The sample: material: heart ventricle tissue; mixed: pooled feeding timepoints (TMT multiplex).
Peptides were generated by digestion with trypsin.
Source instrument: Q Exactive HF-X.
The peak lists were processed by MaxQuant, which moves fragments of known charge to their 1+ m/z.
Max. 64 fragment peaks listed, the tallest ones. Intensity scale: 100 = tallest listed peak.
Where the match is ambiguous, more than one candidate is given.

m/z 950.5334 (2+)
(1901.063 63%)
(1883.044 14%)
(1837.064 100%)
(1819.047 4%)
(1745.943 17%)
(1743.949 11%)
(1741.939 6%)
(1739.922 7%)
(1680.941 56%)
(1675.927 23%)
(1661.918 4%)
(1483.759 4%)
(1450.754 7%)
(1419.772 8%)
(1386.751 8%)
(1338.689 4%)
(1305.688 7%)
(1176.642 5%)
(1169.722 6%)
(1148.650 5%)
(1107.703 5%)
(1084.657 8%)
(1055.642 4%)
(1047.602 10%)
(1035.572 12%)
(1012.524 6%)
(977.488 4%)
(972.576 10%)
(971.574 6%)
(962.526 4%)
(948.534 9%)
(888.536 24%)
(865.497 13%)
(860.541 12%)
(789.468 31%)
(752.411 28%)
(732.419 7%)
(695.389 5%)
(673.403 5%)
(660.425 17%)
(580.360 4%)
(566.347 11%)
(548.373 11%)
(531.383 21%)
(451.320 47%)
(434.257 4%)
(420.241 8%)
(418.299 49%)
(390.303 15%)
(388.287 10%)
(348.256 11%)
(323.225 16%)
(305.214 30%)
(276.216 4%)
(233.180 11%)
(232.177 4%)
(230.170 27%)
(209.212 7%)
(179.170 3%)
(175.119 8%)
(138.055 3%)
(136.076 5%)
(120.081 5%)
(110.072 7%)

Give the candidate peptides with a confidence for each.
1. [TMTpro]-LIEEVM[Oxidation]IGEDK[TMTpro] 99%

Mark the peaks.
305.214,intact tag
390.303,a1
418.299,b1
451.320,y1
531.383,b2
566.347,y2
660.425,b3
695.389,y3
752.411,y4
789.468,b4
860.541,a5
865.497,y5
888.536,b5
948.534,y6-CH4SO
971.574,b6-CH4SO
1012.524,y6
1035.572,b6
1047.602,y7-CH4SO
1084.657,b7-CH4SO
1148.650,b7
1176.642,y8-CH4SO
1305.688,y9-CH4SO

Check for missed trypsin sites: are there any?
Zero.

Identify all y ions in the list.
y1, y2, y3, y4, y5 and y6.